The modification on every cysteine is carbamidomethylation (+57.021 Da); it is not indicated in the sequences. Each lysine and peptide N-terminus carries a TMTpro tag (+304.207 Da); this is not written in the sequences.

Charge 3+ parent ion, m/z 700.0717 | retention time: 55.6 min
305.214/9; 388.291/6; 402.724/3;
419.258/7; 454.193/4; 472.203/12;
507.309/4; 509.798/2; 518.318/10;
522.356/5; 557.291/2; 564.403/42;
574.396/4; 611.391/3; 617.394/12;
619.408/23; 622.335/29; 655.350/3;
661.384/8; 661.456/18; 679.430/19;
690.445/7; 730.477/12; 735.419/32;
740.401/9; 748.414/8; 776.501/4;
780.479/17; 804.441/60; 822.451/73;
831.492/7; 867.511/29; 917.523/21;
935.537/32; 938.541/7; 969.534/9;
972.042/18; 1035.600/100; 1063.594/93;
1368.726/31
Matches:
#1 TTDLSIQPASTDLK (0.90)
Mods: only the fixed ones | Chemical formula: C79[13C]14H158N18[15N]4O31 | Precursor mass error: +5.6 ppm | Share of listed intensity explained: 73% | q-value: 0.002 | Protein: Protein AHNAK2 (AHNAK2, Q8IVF2) | Residues: 1043-1056 | Order taken from the database: T1-T2, L13-K14
Peaks accounted for:
305.214,cleaved tag
472.203,internal-PASTD
507.309,b_2
564.403,y_2
622.335,b_3
679.430,y_3
735.419,b_4
780.479,y_4
804.441,b_5-H2O
822.451,b_5
867.511,y_5
917.523,b_6-H2O
935.537,b_6
938.541,y_6
1035.600,y_7
1063.594,b_7

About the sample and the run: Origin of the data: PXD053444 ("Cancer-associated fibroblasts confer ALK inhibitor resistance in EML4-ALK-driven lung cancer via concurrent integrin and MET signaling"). organism=Homo sapiens. Recorded for this sample: run type: fraction series; extract: whole proteome (no phospho-enrichment); tmt channels: vehicle (DMSO) or ALK inhibitor (AL1), monoculture or coculture with fibroblasts, 4 replicates each; fraction: 13. Proteolysis: trypsin. Acquired on Q Exactive.